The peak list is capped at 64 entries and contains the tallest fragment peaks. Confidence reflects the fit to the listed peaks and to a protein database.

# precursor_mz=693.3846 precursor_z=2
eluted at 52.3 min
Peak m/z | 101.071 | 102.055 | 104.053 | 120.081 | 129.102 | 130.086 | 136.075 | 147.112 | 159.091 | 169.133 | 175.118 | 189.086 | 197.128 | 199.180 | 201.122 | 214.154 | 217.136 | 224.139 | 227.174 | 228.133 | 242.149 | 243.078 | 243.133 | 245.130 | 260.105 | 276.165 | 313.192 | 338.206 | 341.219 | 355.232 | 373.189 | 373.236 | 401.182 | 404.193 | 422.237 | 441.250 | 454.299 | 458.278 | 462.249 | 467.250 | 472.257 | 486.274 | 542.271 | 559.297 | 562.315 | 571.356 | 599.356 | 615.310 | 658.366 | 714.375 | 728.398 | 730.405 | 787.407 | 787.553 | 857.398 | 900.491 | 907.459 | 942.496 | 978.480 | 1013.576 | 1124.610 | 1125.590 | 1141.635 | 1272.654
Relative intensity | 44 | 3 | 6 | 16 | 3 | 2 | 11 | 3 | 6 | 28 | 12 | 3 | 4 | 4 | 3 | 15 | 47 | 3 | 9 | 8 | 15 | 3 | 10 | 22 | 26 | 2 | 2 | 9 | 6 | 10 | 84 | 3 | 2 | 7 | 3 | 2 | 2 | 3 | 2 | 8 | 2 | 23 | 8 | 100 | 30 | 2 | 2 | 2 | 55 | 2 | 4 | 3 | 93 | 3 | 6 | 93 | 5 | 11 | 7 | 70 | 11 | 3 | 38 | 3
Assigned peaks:
| m/z | ion |
|---|---|
| 175.118 | y1 |
| 276.165 | y2 |
| 462.249 | y3 |
| 559.297 | y4 |
| 658.366 | y5 |
| 787.407 | y6 |
| 900.491 | y7 |
| 1013.576 | y8 |
| 1141.635 | y9 |
| 245.130 | b2 |
| 373.189 | b3 |
| 486.274 | b4 |
| 599.356 | b5 |
| 728.398 | b6 |
| 542.271 | y4-NH3 |
| 1124.610 | y9-NH3 |
| 562.315 | y9-H2O++ |
| 217.136 | a2 |
| 458.278 | a4 |
| 169.133 | int(VP-CO) |
| 197.128 | int(VP) |
| 199.180 | int(LL-CO) |
| 214.154 | int(QL-CO) |
| 227.174 | int(LL) |
| 242.149 | int(QL) |
| 243.133 | int(LE) |
| 260.105 | int(MQ) |
| 355.232 | int(QLL) |
| 101.071 | Imm-Q |
| 102.055 | Imm-E |
| 104.053 | Imm-M |
| 159.091 | Imm-W |
Peptide candidates: {"IMQLLEVPWTR": 0.99}
Modifications: none
Elemental formula: C64H104N16O16S
Precursor error: +0.7 ppm
Bond coverage: 9 of 10
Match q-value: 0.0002
Precursor neutral mass: 1384.755 Da

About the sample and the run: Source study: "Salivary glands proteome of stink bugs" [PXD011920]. Sample conditions: material: salivary glands (mature females); extract: soluble protein, trypsin digest. Enzymatic digestion was performed using trypsin. Instrument | Q Exactive Plus.